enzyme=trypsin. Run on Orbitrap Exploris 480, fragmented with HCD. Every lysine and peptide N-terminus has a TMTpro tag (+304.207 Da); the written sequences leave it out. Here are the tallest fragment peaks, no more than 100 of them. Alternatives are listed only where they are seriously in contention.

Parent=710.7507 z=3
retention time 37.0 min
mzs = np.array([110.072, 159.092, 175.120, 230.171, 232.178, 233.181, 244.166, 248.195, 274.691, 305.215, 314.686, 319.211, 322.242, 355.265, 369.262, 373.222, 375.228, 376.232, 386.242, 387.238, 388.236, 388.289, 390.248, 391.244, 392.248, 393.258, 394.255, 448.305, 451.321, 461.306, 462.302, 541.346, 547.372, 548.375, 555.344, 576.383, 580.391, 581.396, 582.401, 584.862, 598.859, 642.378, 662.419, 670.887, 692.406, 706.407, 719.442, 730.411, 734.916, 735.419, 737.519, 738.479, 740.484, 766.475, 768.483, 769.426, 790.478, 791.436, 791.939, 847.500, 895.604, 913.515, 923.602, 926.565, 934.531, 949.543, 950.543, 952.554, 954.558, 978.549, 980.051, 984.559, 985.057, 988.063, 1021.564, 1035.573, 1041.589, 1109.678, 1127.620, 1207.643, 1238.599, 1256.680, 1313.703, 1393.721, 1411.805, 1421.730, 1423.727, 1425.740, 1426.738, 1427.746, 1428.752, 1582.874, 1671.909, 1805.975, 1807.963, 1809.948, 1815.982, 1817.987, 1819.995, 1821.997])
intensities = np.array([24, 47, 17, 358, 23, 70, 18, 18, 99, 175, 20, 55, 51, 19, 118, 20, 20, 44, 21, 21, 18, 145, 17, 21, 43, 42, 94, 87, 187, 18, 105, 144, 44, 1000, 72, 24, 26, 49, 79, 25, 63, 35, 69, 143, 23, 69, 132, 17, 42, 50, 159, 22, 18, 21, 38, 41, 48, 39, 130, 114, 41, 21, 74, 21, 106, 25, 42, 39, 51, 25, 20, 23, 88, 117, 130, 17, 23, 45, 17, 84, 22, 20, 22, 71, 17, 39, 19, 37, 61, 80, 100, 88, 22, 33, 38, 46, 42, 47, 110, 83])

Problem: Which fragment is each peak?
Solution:
m/z 451.321: y1 +K
m/z 548.375: y2 +P
m/z 274.691: y2++
m/z 662.419: y3 +N
m/z 719.442: y4 +G
m/z 790.478: y5 +A
m/z 847.500: y6 +G
m/z 934.531: y7 +S
m/z 1021.564: y8 +S
m/z 1207.643: y9 +W
m/z 1393.721: y10 +W
m/z 737.519: b1 +K
m/z 369.262: b1++
m/z 923.602: b2 +W
m/z 462.302: b2++
m/z 1109.678: b3 +W
m/z 555.344: b3++
m/z 598.859: b4++ +S
m/z 642.378: b5++ +S
m/z 670.887: b6++ +G
m/z 1411.805: b7 +A
m/z 706.407: b7++
m/z 734.916: b8++ +G
m/z 1582.874: b9 +N
m/z 791.939: b9++
m/z 895.604: a2
m/z 159.092: W immonium
m/z 305.215: whole tag
m/z 735.419: b8++ M+1

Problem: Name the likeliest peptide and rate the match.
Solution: KWWSSGAGNPK
Match confidence: 0.99

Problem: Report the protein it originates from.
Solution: Acyl-CoA dehydrogenase family member 11 (Acad11, Q80XL6), residues 535 to 545.